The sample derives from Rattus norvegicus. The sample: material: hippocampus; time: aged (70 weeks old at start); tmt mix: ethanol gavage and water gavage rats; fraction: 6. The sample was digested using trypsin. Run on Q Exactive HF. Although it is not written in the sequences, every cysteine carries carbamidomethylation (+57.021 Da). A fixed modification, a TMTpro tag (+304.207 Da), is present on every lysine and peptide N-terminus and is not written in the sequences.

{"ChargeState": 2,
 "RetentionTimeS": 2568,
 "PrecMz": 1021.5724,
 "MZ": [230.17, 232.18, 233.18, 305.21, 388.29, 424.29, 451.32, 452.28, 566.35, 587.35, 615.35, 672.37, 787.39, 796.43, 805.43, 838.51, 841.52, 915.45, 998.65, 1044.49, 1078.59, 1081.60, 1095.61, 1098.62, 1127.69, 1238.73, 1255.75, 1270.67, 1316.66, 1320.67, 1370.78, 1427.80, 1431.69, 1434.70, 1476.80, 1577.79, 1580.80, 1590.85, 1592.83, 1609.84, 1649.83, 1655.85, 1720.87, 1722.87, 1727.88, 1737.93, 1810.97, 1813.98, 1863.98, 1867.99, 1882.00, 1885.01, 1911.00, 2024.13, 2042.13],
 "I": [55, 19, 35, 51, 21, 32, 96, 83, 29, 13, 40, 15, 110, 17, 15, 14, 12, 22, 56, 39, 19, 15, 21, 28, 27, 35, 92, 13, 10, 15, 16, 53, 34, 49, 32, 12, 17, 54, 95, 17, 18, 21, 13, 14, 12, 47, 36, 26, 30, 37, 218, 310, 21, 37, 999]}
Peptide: FYGDQEKDK
Estimated probability: 99%
Alternative assignments: n/a
Mods: only the fixed ones
Calculated mass: 2041.1302 Da
Protein: Calreticulin (Calr, P18418)
Organism: Rattus norvegicus
Observed mass: 2041.130 Da
Identified fragments:
p	2042.13
b4	787.39
y1	451.32
y5	1255.75
b1	452.28
y3	998.65
y8	1590.85
y7	1427.80
intact tag	305.21
b2	615.35
b6	1044.49
y5-17	1238.73
b7	1476.80
a1	424.29
y2	566.35
y4	1127.69
b5	915.45
y6	1370.78
int. DQEK	805.43
b3	672.37
a2	587.35